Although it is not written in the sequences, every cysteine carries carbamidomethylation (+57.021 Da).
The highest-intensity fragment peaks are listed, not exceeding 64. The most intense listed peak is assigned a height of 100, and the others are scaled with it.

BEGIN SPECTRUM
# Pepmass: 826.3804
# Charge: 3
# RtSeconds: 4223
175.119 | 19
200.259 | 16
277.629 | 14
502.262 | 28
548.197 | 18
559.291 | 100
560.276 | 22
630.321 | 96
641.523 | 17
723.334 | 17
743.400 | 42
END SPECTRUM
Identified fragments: 175.119 is y1 | 502.262 is y4 | 559.291 is y5 | 630.321 is y6 | 743.400 is y7 | 560.276 is b5 | 723.334 is b6 | 548.197 is PYDGD internal
Possible identities:
1. FVQANYTPYDGDESFLAGPTER [very likely, 90%]
Chemical formula: C111H157N27O38
Error: +0.4 ppm
Share of listed intensity explained: 88%
Bonds covered: 7 of 21
From protein: Formate acetyltransferase (pflB, A0A0H2ZQE4)
Location: 34-55
Neutral mass: 2476.119 Da
Residues whose order the peaks leave open: F1-N5, T7-F15, P19-E21

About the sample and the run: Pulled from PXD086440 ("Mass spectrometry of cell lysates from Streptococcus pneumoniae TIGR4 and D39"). Organisms in this study: Streptococcus pneumoniae TIGR4 and Streptococcus pneumoniae D39. Protease for the digest: trypsin. Instrument of acquisition: Q Exactive HF.